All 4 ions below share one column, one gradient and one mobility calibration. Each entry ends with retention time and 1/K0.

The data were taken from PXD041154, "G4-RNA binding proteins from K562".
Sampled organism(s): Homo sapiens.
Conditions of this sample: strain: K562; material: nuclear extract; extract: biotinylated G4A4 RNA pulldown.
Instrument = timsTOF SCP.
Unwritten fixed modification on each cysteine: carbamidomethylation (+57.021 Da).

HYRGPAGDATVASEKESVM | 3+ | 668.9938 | 15.5 min | 0.852
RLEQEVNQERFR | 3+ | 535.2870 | 13.7 min | 0.811
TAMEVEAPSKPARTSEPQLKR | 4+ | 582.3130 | 13.5 min | 0.852
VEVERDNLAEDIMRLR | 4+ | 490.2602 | 31.3 min | 0.778